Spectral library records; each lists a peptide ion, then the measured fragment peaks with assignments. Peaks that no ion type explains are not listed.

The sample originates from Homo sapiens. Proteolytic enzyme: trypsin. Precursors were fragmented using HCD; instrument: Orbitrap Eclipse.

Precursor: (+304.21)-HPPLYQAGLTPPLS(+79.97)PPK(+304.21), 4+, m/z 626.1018
BEGIN PEAKS
136.075 / 6% "Imm-Y";
195.112 / 5% "internal PP";
270.166 / 21% "b2²⁺";
274.689 / 15% "y2²⁺";
305.214 / 11% "whole tag";
308.196 / 11% "internal PPL";
323.216 / 23% "y3²⁺";
357.726 / 25% "y4-H3PO4²⁺";
375.234 / 28% "b4²⁺";
414.277 / 25% "a1";
442.272 / 100% "b1";
451.319 / 36% "y1";
456.766 / 21% "b5²⁺";
462.794 / 5% "y6-H3PO4²⁺";
471.258 / 11% "internal PPLY";
511.321 / 69% "y7-H3PO4²⁺";
520.795 / 38% "b6²⁺";
548.372 / 76% "y2";
556.314 / 18% "b7²⁺";
560.310 / 6% "y7²⁺";
584.824 / 52% "b8²⁺";
599.317 / 8% "internal PPLYQ";
641.366 / 8% "b9²⁺";
641.867 / 10% "b9²⁺ iso1";
645.424 / 18% "y3";
682.884 / 10% "b10-H2O²⁺";
683.386 / 14% "b10-H2O²⁺ iso1";
714.445 / 13% "y4-H3PO4";
827.530 / 7% "y5-H3PO4";
912.524 / 6% "b5";
924.581 / 7% "y6-H3PO4";
1021.633 / 8% "y7-H3PO4"
END PEAKS
Match probability: 99%

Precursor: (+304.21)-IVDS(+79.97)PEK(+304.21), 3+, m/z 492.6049
BEGIN PEAKS
199.107 / 3% "internal PE-CO";
227.102 / 2% "internal PE";
281.679 / 1% "y2-H2O²⁺";
305.214 / 22% "whole tag";
330.205 / 2% "y3-H2O²⁺";
339.211 / 7% "y3²⁺";
373.722 / 3% "y4-H3PO4²⁺";
390.303 / 26% "a1";
418.298 / 100% "b1";
431.235 / 5% "y5-H3PO4²⁺";
451.319 / 56% "y1";
489.371 / 6% "a2";
517.366 / 63% "b2";
562.351 / 32% "y2-H2O";
580.362 / 39% "y2";
632.392 / 7% "b3";
677.413 / 3% "y3";
701.414 / 13% "b4-H3PO4";
861.461 / 4% "y5-H3PO4"
END PEAKS
Match probability: 99%